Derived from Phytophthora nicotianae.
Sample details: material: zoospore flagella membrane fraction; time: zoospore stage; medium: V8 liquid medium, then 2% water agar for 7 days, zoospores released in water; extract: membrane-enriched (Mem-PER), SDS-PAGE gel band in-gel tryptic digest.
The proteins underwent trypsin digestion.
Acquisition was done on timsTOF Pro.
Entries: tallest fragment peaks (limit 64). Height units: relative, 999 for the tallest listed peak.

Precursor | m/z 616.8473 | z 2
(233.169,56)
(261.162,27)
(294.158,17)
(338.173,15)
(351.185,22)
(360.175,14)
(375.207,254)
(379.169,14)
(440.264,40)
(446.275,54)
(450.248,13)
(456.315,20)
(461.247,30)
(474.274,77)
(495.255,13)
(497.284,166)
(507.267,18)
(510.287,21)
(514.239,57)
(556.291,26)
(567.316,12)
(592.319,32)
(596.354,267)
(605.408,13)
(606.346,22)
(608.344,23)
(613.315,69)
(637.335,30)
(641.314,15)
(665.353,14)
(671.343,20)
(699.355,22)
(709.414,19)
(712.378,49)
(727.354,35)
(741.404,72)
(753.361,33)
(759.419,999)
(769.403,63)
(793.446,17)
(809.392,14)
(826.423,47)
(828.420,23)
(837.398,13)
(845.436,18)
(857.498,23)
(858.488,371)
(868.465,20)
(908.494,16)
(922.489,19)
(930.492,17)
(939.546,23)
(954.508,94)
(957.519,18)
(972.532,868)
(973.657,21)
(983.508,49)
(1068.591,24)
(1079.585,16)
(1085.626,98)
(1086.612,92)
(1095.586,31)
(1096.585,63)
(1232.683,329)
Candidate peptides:
1. FLNVYVGHGVK | almost certain
Modified residues: none | Calculated mass: 1231.6713 Da | Intensity explained: 72% | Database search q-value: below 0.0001 | Precursor neutral mass: 1231.680 Da | Order taken from the database: G9-K11
Identified fragments: 233.169 [a2], 261.162 [b2], 294.158 [int. VGH], 375.207 [b3], 440.264 [y4], 474.274 [b4], 497.284 [y5], 596.354 [y6], 637.335 [b5], 759.419 [y7], 858.488 [y8], 930.492 [b8], 972.532 [y9], 1068.591 [y10-NH3], 1085.626 [y10], 1232.683 [precursor]